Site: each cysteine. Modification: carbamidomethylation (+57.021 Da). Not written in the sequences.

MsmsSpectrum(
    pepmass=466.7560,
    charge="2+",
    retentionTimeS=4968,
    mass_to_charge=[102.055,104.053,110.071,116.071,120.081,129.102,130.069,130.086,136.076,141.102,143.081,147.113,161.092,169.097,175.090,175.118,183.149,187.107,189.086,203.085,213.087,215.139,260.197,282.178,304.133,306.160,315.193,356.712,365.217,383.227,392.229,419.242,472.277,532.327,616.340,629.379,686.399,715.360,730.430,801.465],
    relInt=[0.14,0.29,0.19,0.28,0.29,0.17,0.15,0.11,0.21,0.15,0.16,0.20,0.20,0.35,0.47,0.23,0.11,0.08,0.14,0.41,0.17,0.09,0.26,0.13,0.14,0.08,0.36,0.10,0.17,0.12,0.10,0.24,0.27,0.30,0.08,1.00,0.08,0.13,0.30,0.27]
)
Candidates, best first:
* MATPLLMR (secure, 99%)
Monoisotopic mass: 931.4983 Da
Precursor error: -0.9 ppm
Share of listed intensity explained: 50%
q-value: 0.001
Protein match: H-2 class II histocompatibility antigen gamma chain (Cd74, P04441)
Position in protein: 92-99
Neutral mass: 931.497 Da
Order not shown by the fragments: none
Ion assignments:
y1: 175.118
y2: 306.160
y3: 419.242
y4: 532.327
y5: 629.379
y5++: 315.193
y6: 730.430
y7: 801.465
b2: 203.085
b3: 304.133
y6-H2O++: 356.712
y7-H2O++: 392.229
a2: 175.090
ATPL internal: 383.227
imm(M): 104.053

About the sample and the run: The analysed material came from Mus musculus. Experimental condition: genotype: wild type; material: spleen; extract: integral membrane fraction (carbonate-extracted); time: adult. Digestion was done with trypsin.